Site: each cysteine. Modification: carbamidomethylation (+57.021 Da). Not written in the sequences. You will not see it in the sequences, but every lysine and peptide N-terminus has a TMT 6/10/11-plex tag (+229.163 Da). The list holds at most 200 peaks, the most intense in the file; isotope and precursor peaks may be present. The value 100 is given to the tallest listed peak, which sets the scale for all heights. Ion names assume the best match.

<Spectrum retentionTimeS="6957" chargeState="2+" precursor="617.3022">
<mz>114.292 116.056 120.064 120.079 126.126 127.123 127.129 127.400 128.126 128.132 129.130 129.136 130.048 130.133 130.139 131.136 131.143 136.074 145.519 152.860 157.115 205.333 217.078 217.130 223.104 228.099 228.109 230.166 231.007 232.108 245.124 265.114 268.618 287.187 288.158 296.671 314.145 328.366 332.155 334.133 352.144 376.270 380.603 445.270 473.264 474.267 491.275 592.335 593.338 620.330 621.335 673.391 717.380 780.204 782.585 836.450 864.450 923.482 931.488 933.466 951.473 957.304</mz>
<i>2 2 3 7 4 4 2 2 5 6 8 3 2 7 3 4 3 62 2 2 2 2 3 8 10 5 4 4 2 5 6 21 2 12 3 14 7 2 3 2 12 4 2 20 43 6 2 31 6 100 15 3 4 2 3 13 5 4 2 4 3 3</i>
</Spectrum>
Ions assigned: y1 +T at 120.064 | b1 +G at 287.187 | b2 +W at 473.264 | b3 +F at 620.330 | b4 +P at 717.380 | b5 +F at 864.450 | b6 +S at 951.473 | y2-18 at 265.114 | y3-18 at 352.144 | b6-18 at 933.466 | a2 at 445.270 | a3 at 592.335 | a5 at 836.450 | a6 at 923.482 | int(FP-28) at 217.130 | int(FP) at 245.124 | int(PFS-18) at 314.145 | int(PFS) at 332.155 | immonium F at 120.079 | immonium Y at 136.074 | cleaved tag at 230.166 | tag reporter at 126.126 | tag reporter at 127.123 | tag reporter at 127.129 | tag reporter at 128.126 | tag reporter at 128.132 | tag reporter at 129.130 | tag reporter at 129.136 | tag reporter at 130.133 | tag reporter at 130.139 | tag reporter at 131.136 | tag reporter at 131.143 | b2 iso1 at 474.267 | a3 iso1 at 593.338 | b3 iso1 at 621.335
Match: GWFPFSYT
ID confidence: 99%
PTMs: only the fixed ones; Molecular formula: C60[13C]4H81N10[15N]O14; Matched intensity: 83%; Taxon: Mus musculus; Precursor neutral mass: 1232.590 Da; Cleavage: one end was not made by the enzyme; Residues the ladder does not order: none

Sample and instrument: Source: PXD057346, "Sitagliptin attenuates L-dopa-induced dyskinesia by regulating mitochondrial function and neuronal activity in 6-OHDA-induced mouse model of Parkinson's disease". The sample was taken from Mus musculus. Experimental condition: run type: fraction series; material: striatum; mixed conditions: vehicle + L-dopa and sitagliptin + L-dopa; fraction: fraction 07. For digestion, trypsin was used. Instrument = Orbitrap Exploris 240; fragmentation = HCD.